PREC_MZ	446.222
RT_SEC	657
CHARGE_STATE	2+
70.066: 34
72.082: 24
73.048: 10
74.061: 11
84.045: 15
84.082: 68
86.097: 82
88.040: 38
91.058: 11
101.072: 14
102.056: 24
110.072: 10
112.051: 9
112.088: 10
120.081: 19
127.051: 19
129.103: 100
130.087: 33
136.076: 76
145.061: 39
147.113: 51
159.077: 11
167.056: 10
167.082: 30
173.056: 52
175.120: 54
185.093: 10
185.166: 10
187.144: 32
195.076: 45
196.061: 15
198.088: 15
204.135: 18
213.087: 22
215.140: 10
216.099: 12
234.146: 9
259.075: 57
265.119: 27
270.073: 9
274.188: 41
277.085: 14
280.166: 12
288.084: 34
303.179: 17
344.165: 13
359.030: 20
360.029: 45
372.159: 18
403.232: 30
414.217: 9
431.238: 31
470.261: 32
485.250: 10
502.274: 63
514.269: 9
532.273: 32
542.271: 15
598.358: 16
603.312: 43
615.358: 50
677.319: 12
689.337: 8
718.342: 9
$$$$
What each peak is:
| m/z | ion |
|---|---|
| 175.120 | y1 |
| 303.179 | y2 |
| 431.238 | y3 |
| 502.274 | y4 |
| 615.358 | y5 |
| 277.085 | b2 |
| 485.250 | y4-NH3 |
| 213.087 | b2-CH4SO |
| 259.075 | b2-H2O |
| 372.159 | b3-H2O |
| 102.056 | a1 |
| 84.045 | imm E-H2O |
| 86.097 | imm L/I |
| 101.072 | imm Q |
| 112.088 | imm R-NH3 |
Best match: EM[Oxidation]IAQQR
Match confidence: 0.99
Modifications: oxidation on M2
Intensity explained: 28%
From protein: Survival of motor neuron-related-splicing factor 30 (SMNDC1, O75940)
Location: 144-150
Another precursor seems to contribute: DGDAEEVR (2+), giving b2 173.056, y2 274.188, b3 288.084, y3 403.232, y4 532.273, y5 603.312, y6 718.342

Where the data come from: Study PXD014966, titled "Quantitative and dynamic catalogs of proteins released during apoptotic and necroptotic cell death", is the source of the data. Sample origin: Homo sapiens. The proteins underwent trypsin digestion. The peptide ions were fragmented by HCD.